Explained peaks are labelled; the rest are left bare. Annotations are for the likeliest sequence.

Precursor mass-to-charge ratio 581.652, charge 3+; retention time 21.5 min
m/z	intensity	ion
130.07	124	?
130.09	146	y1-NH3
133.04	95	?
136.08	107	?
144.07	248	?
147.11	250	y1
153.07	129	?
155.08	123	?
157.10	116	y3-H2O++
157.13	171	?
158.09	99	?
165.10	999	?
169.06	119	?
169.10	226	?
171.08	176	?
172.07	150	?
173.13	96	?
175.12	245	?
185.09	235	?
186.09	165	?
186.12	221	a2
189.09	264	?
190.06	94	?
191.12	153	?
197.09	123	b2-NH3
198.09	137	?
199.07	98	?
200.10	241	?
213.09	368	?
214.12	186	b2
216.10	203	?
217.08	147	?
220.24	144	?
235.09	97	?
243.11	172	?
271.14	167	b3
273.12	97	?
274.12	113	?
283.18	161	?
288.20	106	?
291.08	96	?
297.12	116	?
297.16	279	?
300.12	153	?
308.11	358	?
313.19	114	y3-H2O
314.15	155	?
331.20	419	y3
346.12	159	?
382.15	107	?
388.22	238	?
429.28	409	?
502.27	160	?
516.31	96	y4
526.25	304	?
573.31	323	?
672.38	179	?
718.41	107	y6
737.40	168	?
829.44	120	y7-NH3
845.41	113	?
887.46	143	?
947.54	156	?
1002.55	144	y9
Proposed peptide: VNGAAISQGVQTTK(cam)PSK - 0.40
Neutral mass: 1741.934 Da

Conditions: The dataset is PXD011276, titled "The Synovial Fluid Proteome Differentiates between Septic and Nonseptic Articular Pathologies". Material from Equus caballus was analysed. The sample was digested using trypsin. Instrument = Q Exactive.